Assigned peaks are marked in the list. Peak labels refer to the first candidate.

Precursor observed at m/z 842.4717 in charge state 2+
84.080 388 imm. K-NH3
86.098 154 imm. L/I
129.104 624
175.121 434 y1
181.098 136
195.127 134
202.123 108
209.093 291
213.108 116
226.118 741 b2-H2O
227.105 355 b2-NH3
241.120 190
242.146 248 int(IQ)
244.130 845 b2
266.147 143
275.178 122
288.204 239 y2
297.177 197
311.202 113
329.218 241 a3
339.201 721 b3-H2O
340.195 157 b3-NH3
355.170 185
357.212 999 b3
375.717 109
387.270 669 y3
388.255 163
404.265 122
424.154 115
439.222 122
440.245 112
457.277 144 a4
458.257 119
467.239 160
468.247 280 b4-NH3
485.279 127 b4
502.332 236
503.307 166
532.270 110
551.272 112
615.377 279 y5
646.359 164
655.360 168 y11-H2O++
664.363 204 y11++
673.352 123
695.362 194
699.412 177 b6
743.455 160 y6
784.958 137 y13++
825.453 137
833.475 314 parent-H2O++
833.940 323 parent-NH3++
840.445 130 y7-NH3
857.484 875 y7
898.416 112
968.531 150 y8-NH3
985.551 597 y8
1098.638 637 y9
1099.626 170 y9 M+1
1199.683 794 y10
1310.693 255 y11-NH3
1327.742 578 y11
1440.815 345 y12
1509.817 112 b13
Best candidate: DKIQTLQNQLDVLR (prob. 99%)
Chemical formula: C72H126N22O24
Precursor mass error: -1.6 ppm
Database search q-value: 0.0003
Source protein: Uncharacterized protein LOC726347 (LOC726347, A0A7M7MY95)
Taxon: Apis mellifera
Residues the ladder does not order: L10-D11

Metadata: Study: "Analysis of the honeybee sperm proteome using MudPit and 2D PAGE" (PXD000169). Material from Apis mellifera was analysed. The sample: material: sperm; time: adult male, 2-3 weeks after emergence; method: MudPIT, strong cation exchange then C18, Agilent QTOF. Digestion protease: trypsin.